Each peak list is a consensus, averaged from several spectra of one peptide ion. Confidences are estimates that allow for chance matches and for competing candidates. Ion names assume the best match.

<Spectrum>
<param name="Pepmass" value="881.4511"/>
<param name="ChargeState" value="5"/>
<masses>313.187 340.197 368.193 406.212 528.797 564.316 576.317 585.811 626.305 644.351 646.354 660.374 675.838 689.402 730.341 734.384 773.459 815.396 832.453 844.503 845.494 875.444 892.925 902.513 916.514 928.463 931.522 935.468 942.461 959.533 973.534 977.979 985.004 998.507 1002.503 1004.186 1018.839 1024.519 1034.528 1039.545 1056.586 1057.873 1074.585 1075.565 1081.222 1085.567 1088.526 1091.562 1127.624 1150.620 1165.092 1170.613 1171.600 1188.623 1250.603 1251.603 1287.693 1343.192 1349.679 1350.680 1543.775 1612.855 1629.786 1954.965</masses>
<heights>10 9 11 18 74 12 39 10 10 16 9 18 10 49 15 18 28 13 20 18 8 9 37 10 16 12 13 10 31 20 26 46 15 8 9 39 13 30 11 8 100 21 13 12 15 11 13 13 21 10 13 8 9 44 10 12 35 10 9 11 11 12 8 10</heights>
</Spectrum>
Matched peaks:
* 576.317 = y5
* 845.494 = y8
* 959.533 = y9
* 660.374 = b6
* 773.459 = b7
* 844.503 = b8
* 973.534 = b9
* 1074.585 = b10
* 1188.623 = b11
* 1287.693 = b12
* 644.351 = b12^2
* 1612.855 = b15
* 1002.503 = b28^3
* 1056.586 = b10-H2O
* 528.797 = b10-H2O^2
* 1170.613 = b11-H2O
* 1171.600 = b11-NH3
* 585.811 = b11-H2O^2
* 313.187 = internal-QAI
* 368.193 = internal-PGNV
Matches:
1. KFGVEVIAETNVPLDPN[Deamidated]VHQAIAMVESDDVAPGNVLGIMQKG: 0.55
2. KFGVEVIAETNVPLDPN[Deamidated]VHQAIAMVESDDVAGPNVLGIMQKG: 0.25
3. KFGVEVIAETNVPLDPNVHQAIAMVESDDVAPGN[Deamidated]VLGIMQKG: 0.10

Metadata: The biological source of the sample is Escherichia coli. Which fragmentation method? HCD.